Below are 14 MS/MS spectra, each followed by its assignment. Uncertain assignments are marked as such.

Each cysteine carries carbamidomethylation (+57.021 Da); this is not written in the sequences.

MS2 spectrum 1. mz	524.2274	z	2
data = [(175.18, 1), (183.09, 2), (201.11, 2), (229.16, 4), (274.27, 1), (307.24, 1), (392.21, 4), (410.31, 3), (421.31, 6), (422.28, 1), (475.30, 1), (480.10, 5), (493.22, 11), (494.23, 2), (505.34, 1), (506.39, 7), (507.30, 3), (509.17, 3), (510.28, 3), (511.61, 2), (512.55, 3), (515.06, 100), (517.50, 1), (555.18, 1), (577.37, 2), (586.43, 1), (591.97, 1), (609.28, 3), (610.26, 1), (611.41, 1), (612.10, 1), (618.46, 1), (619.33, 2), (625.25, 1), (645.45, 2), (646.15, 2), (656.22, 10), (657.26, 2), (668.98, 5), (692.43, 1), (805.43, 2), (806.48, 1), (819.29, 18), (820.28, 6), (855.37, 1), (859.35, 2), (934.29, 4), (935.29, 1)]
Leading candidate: LDYYGECK [very likely]
Chemical formula: C46H66N10O16S | Calculated monoisotopic mass: 1046.4379 Da | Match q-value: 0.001 | Residues whose order the peaks leave open: G5-K8
Peak annotations:
mz,ion
515.06,prec-18^2
819.29,y6
493.22,y4
656.22,y5
820.28,y6 iso1
229.16,b2
392.21,b3
934.29,y7
410.31,y6^2
657.26,y5 iso1
494.23,y4 iso1
935.29,y7 iso1

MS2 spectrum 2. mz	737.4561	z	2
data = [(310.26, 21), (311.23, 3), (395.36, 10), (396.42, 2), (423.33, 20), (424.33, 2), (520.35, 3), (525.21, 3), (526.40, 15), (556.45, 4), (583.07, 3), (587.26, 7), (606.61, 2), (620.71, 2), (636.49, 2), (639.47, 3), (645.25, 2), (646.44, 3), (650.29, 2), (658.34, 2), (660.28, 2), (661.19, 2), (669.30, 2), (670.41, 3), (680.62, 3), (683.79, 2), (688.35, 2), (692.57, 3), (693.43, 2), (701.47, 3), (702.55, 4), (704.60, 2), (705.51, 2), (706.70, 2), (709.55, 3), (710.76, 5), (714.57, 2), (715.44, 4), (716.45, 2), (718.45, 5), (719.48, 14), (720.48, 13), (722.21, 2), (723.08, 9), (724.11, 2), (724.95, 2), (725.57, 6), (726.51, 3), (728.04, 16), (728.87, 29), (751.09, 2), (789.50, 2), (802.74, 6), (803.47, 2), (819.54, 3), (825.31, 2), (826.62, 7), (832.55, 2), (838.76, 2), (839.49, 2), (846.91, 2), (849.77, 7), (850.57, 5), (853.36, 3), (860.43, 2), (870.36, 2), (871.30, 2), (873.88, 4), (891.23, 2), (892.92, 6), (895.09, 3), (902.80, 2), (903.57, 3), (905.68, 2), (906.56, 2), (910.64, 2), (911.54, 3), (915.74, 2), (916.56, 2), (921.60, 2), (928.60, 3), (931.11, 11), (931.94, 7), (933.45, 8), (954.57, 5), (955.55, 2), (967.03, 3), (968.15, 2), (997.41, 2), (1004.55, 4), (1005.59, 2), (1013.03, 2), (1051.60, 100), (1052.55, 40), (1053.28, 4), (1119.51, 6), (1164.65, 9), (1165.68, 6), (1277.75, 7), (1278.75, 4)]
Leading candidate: unknown

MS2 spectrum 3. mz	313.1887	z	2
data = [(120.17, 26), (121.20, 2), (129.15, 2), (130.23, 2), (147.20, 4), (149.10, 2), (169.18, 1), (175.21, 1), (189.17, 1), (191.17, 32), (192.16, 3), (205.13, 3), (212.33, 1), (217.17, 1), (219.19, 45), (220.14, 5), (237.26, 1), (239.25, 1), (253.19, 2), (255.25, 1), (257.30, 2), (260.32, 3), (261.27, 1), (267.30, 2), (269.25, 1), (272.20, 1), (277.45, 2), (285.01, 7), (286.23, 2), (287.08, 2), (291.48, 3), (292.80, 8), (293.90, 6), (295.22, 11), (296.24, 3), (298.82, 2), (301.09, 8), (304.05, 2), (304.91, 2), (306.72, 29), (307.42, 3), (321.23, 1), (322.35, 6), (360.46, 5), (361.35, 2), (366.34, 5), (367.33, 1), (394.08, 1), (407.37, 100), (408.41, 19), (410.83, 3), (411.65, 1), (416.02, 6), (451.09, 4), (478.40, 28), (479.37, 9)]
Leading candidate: no reliable match

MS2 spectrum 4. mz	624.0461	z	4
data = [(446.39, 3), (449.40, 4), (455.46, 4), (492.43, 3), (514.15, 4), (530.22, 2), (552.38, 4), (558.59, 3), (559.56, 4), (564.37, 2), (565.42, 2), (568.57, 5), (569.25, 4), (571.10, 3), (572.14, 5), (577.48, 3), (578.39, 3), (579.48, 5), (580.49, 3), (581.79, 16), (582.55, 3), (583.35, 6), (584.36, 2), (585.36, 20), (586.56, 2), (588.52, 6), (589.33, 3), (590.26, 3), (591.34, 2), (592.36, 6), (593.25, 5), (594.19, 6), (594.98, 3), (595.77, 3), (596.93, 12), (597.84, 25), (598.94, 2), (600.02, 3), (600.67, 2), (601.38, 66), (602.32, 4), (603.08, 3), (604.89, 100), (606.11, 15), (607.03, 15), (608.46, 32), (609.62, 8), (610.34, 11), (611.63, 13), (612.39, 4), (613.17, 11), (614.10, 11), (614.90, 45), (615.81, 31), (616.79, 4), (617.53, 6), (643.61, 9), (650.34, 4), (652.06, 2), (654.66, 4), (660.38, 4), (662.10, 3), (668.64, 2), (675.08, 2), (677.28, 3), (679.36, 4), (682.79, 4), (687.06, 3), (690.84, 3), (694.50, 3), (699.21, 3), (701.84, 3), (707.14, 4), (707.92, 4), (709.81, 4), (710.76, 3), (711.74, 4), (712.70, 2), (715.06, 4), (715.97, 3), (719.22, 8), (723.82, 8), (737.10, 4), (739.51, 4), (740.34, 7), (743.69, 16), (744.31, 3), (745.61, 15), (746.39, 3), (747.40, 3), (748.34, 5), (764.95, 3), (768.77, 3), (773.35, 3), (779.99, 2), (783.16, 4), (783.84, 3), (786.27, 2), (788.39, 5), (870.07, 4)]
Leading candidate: unassigned

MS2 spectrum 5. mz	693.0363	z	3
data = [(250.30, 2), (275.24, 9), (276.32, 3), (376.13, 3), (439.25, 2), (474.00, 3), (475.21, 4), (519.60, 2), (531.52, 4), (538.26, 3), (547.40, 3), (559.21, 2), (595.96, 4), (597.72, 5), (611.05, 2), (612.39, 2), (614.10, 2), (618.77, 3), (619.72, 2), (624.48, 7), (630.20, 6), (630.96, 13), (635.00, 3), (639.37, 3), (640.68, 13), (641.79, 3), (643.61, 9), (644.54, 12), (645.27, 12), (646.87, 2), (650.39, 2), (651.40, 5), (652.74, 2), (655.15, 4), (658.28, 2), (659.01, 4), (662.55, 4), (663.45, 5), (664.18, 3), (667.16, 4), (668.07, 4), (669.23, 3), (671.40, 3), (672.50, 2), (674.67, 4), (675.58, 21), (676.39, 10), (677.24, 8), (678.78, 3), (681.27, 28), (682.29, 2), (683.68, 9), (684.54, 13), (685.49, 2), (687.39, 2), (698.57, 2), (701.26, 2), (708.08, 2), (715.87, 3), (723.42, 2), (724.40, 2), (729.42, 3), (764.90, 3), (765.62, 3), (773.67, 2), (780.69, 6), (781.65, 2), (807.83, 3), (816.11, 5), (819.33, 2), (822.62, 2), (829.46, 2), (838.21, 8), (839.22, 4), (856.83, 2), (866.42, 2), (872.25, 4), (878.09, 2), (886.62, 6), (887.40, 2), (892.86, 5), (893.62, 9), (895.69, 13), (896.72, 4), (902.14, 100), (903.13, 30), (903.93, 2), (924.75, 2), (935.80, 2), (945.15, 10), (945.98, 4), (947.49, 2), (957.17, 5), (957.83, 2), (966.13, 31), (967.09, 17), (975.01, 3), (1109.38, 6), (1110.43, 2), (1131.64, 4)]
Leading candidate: unassigned

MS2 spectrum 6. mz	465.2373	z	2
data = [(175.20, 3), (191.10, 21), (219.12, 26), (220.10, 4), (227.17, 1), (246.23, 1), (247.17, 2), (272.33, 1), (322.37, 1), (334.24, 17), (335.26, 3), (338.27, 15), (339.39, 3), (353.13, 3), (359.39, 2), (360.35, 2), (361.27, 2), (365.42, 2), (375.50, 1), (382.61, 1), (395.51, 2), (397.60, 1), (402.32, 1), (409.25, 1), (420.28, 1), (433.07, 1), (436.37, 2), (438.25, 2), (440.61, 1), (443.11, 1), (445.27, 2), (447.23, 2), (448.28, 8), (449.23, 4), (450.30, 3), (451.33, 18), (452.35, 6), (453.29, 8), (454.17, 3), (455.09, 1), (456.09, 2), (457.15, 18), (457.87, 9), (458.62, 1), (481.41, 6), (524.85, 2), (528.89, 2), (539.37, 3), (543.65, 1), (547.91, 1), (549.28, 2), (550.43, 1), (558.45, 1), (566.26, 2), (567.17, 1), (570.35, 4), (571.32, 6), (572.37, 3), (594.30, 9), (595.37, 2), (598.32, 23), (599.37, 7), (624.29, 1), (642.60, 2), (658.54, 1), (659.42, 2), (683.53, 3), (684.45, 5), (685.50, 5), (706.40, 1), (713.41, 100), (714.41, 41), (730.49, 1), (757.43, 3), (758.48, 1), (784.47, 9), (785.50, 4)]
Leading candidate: ATEGNPNVK [toss-up]
Peak annotations:
mz,ion
571.32,y5
684.45,b7
570.35,b6
757.43,y7
359.39,b4
758.48,y7 iso1

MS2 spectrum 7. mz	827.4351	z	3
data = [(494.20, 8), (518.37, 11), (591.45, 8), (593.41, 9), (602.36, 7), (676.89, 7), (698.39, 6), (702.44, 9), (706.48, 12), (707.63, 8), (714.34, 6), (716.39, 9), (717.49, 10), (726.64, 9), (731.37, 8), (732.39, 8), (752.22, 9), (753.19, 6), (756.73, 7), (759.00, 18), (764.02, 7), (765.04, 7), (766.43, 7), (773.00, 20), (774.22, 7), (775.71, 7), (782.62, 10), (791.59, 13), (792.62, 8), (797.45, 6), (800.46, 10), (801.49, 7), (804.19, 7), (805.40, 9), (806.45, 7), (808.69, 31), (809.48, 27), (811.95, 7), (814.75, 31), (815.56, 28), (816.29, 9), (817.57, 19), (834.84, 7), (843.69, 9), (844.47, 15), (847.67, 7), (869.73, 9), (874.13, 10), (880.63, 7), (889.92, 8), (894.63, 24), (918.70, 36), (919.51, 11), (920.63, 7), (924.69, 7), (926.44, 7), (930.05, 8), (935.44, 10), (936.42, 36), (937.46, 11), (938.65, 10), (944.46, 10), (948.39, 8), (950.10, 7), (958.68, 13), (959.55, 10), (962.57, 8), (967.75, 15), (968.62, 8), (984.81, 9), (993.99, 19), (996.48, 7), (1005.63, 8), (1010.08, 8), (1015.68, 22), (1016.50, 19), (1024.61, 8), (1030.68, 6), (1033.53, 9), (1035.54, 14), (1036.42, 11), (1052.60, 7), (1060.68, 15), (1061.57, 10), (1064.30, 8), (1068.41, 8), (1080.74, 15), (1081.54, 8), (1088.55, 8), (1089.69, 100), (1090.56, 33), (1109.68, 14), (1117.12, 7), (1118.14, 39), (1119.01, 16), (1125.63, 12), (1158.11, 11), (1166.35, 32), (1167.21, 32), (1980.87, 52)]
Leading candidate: no peptide assigned

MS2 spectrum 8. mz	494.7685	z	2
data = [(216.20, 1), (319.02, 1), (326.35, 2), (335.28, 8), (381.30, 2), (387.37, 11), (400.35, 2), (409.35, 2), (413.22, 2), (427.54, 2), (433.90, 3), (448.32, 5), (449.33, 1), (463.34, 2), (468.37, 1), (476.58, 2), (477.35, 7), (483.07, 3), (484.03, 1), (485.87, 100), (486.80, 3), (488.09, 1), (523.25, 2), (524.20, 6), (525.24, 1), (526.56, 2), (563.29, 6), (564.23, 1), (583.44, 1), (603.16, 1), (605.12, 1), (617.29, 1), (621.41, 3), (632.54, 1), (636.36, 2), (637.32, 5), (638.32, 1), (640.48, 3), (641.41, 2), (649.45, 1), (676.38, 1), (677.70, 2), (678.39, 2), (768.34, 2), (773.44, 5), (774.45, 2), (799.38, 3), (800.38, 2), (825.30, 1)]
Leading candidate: QSPIDISTK [very likely]
Chemical formula: C42H73N11O16 | Calculated monoisotopic mass: 987.5237 Da | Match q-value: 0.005 | Residues whose order the peaks leave open: Q1-S2, P3-I4, S7-K9
Peak annotations:
mz,ion
485.87,prec-18^2
387.37,y7^2
335.28,y3
563.29,y5
524.20,b5-17
637.32,b6-17
773.44,y7
448.32,y4
409.35,b4-17
774.45,y7 iso1
564.23,y5 iso1
449.33,y4 iso1
638.32,b6-17 iso1
525.24,b5-17 iso1

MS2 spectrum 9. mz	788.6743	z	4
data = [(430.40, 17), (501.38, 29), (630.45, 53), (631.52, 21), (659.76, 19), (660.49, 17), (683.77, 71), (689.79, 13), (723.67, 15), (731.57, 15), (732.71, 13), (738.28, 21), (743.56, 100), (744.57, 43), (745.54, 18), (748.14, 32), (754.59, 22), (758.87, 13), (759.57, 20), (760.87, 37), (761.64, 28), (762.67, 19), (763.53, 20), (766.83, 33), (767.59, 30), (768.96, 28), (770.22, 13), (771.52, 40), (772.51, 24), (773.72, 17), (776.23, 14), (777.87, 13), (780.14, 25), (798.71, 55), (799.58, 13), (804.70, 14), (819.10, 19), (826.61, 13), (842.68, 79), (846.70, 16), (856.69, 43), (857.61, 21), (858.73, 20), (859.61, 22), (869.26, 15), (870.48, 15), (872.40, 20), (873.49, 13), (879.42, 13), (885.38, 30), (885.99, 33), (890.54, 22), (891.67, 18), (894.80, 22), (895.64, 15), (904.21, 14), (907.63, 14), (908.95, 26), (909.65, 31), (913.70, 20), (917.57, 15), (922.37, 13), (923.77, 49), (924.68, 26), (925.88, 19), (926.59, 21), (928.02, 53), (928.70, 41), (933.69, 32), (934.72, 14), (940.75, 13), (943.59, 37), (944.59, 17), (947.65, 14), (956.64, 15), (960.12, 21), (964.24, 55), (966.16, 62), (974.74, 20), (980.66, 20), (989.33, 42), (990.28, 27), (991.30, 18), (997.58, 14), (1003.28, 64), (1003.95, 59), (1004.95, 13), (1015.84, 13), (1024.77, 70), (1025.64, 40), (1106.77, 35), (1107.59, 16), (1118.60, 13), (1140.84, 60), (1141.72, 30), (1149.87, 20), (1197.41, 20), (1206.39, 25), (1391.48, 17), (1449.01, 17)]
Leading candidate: unknown

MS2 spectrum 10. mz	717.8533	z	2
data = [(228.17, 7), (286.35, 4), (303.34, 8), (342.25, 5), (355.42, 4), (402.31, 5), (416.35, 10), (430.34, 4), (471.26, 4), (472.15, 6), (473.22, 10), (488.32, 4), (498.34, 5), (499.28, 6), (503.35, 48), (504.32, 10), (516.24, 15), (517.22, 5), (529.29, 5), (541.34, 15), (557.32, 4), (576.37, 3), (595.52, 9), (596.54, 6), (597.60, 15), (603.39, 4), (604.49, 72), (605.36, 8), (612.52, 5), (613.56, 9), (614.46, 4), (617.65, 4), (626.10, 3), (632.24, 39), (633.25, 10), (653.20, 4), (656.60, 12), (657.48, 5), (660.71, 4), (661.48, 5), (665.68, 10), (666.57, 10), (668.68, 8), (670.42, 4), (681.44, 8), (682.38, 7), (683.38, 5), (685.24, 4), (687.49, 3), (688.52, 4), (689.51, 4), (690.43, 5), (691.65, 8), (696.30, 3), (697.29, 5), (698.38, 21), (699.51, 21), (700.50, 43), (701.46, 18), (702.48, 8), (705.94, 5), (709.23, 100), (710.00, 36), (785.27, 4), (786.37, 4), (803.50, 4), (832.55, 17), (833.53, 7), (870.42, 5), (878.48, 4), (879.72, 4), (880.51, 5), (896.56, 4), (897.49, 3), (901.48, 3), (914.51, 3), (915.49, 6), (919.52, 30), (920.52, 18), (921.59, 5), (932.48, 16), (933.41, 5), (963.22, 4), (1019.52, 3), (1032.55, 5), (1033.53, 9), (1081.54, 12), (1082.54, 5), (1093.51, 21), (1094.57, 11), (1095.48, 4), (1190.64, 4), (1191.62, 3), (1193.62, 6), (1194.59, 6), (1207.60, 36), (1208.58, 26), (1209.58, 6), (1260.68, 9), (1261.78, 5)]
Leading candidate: INNM(ox)DVTNVDKR [likely]
Peak annotations:
mz,ion
709.23,prec-18^2
604.49,y10^2 or b5
1207.60,y10
1208.58,y10 iso1
1093.51,y9
1094.57,y9 iso1
416.35,y7^2
1260.68,b11
595.52,y10-18^2
303.34,y2
228.17,b2
472.15,b4-17
499.28,y4-18
342.25,b3
1261.78,b11 iso1
1190.64,y10-17
471.26,b4-18
685.24,b6-18
901.48,b8-17
1191.62,y10-17 iso1
576.37,a5

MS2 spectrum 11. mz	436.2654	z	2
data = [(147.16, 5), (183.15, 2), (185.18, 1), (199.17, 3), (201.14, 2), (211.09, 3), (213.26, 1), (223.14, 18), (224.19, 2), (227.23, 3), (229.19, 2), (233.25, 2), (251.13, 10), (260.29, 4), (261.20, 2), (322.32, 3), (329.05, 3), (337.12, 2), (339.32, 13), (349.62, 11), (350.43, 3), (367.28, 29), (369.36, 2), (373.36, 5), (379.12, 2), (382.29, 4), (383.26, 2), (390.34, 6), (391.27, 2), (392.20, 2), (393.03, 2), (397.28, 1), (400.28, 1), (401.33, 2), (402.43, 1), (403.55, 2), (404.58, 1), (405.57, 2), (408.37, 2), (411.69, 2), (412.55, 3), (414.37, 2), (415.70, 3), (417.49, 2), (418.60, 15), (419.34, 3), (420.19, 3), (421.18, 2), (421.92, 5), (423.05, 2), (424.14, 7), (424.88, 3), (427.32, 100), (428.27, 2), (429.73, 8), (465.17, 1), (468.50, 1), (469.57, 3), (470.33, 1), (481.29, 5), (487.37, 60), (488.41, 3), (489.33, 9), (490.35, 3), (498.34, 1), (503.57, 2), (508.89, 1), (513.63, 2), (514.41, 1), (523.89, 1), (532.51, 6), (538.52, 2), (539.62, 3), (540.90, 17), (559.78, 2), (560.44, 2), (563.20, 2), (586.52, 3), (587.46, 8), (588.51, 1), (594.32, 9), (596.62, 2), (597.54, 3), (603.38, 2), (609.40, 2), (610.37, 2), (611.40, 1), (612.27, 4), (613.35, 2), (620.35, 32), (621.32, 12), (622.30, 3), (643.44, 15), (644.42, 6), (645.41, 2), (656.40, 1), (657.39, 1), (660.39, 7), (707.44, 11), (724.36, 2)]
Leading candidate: EVGVNLLK [very likely]
Chemical formula: C39H70N10O12 | Calculated monoisotopic mass: 870.5175 Da | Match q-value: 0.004 | Residues whose order the peaks leave open: E1-V2
Peak annotations:
mz,ion
427.32,prec-18^2
487.37,y4
367.28,b4-18
643.44,y6
707.44,b7-18
594.32,b6-18
644.42,y6 iso1
481.29,b5-18
147.16,y1
373.36,y3
612.27,b6
260.29,y2
488.41,y4 iso1
211.09,b2-18
586.52,y5
229.19,b2
613.35,b6 iso1
201.14,a2

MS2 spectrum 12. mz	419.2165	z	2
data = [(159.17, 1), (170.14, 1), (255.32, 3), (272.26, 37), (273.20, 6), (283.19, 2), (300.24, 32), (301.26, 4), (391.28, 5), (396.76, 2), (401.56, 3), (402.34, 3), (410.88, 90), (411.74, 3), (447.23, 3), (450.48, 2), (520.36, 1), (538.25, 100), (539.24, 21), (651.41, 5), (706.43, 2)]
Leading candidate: unknown

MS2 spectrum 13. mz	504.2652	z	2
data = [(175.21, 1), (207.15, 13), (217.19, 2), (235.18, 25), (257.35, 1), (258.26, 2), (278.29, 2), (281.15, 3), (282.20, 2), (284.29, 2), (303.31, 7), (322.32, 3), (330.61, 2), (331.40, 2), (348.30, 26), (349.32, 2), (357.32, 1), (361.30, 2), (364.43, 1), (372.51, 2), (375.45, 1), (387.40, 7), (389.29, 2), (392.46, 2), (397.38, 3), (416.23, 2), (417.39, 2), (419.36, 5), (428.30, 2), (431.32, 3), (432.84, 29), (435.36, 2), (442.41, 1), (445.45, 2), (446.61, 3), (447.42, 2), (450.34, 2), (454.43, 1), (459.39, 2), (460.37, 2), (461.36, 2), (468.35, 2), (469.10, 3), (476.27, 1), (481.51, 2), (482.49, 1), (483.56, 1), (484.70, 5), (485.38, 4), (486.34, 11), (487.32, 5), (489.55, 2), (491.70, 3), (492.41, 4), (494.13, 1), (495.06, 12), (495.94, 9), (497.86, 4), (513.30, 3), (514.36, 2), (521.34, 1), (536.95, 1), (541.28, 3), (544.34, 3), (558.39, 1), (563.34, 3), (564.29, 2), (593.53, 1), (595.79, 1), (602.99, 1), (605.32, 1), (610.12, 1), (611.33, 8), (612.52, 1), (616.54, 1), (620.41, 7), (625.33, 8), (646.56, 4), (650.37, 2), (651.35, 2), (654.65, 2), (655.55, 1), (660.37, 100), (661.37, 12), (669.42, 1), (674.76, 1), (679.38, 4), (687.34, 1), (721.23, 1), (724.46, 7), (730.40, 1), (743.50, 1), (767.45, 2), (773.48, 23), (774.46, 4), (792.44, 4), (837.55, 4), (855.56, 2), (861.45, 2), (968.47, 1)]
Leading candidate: SFIPLGDMK [very likely]
Chemical formula: C46H74N10O13S | Calculated monoisotopic mass: 1006.5158 Da | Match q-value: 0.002 | Residues whose order the peaks leave open: S1-F2, L5-K9
Peak annotations:
mz,ion
660.37,y6
348.30,b3
235.18,b2
773.48,y7
207.15,a2
495.06,prec-18^2
661.37,y6 iso1
774.46,y7 iso1
563.34,y5
217.19,b2-18

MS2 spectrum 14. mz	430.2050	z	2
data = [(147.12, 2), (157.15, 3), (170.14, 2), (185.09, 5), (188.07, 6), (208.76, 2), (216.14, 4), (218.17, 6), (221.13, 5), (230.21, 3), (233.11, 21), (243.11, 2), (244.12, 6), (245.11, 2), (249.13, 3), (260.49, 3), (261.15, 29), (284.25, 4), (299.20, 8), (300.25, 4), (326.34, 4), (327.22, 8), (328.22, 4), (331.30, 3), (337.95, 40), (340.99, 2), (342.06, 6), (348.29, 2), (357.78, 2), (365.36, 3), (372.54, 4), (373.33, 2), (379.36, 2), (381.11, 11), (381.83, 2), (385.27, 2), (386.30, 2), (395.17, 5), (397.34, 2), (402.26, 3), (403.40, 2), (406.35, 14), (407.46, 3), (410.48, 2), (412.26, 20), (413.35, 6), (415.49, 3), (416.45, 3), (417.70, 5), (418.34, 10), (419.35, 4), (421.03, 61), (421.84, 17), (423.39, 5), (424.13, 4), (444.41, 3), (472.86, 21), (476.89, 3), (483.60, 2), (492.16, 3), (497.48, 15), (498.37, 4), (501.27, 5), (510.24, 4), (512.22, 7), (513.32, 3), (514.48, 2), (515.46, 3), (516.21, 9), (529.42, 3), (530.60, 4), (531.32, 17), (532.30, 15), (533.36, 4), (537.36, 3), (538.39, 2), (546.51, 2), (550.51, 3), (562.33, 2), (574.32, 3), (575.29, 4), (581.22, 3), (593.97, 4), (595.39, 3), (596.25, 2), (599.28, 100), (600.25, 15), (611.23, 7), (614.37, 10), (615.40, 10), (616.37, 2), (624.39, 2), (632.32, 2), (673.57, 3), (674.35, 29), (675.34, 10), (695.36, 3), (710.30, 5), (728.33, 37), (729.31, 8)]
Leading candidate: MESFFAK [very likely]
Chemical formula: C40H58N8O11S | Calculated monoisotopic mass: 858.3946 Da | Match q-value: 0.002 | Residues whose order the peaks leave open: none
Peak annotations:
mz,ion
599.28,y5
421.03,prec-18^2
728.33,y6
261.15,b2
233.11,a2
600.25,y5 iso1
729.31,y6 iso1
512.22,y4
218.17,y2
147.12,y1

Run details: This one is from Magallana gigas. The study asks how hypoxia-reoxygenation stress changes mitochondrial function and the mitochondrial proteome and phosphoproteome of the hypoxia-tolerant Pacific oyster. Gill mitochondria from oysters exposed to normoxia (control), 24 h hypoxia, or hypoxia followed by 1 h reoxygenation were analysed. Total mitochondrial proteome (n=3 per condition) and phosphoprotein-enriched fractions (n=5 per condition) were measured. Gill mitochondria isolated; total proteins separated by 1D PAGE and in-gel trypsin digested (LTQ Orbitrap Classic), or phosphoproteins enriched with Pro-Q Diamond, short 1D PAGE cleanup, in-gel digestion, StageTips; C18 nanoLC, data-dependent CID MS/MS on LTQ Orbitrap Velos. Protease: trypsin. Fragments were measured at unit resolution, so match them within 0.5 m/z.